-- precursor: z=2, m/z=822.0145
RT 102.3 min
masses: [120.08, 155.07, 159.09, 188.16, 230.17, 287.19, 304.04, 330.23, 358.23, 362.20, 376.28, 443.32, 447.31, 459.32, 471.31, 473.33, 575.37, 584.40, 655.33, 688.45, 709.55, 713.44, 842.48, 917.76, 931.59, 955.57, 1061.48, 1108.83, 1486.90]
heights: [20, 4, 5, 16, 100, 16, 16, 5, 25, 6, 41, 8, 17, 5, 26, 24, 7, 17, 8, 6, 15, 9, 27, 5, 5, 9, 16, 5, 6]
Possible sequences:
  [TMT6plex]-GALIEELLQAK[TMT6plex] [high, 99%]
Mods: a TMT 6/10/11-plex tag on the N-terminus and a TMT 6/10/11-plex tag on K11; Molecular formula: C69[13C]8H133N15[15N]2O21; Monoisotopic mass: 1642.0071 Da; Intensity explained: 67%; Bond coverage: 10 of 10; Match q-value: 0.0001; Source protein: Cingulin-like protein 1 (Cgnl1, Q6AW69); Residues: 722-732; Taxon: Mus musculus; Observed mass: 1642.014 Da
Assigned peaks:
y1 376.28
y2 447.31
y3 575.37
y4 688.45
b1 287.19
b2 358.23
b3 471.31
b4 584.40
b5 713.44
b6 842.48
b7 955.57
a2 330.23
a3 443.32
whole tag 230.17

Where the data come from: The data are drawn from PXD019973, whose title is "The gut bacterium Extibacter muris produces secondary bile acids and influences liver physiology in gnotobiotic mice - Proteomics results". The sample material stems from Mus musculus. Sample conditions: material: liver. Protein cleavage by trypsin. These spectra were measured on Q Exactive HF.